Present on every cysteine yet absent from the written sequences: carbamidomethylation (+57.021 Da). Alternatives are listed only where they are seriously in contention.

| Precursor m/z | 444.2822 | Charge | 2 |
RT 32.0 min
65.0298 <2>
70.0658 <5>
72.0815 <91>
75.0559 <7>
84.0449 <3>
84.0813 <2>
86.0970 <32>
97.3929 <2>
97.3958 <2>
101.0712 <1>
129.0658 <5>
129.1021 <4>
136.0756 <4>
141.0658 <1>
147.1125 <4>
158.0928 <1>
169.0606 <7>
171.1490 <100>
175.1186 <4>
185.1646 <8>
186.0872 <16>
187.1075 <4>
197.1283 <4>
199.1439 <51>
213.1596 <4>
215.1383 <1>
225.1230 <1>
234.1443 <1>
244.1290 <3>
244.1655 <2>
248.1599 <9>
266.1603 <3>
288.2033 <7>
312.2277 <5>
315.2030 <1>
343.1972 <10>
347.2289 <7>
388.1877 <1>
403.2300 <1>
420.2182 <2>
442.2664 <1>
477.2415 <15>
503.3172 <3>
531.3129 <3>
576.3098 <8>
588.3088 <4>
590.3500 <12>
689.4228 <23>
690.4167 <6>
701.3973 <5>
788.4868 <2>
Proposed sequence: VVVSGVVTK, 0.99
Elemental formula: C40H74N10O12; Monoisotopic mass: 886.5488 Da; Error: +1.2 ppm; Bonds covered: 8 of 8; From protein: Death-associated protein 1 (PLOB_00022077, A0ABN8NPQ2); Residues: 62-70; Residues whose order the peaks leave open: none
Fragment matches:
- 72.0815: imm(V)
- 84.0813: imm(K-NH3)
- 129.1021: y1-H2O
- 147.1125: y1
- 171.1490: a2
- 187.1075: int(VS)
- 199.1439: b2
- 215.1383: y4-NH3^2
- 244.1290: int(VSG)
- 248.1599: y2
- 343.1972: int(VVSG)
- 347.2289: y3
- 442.2664: b5
- 503.3172: y5
- 590.3500: y6
- 689.4228: y7
- 788.4868: y8

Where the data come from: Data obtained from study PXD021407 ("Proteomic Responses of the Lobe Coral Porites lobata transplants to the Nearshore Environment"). The sample was sourced from Porites lobata. Sample details: material: coral fragment; extract: host S9 post-mitochondrial protein fraction, tryptic digest. Proteolytic enzyme: trypsin. Spectra were acquired by HCD fragmentation; the instrument was Q Exactive.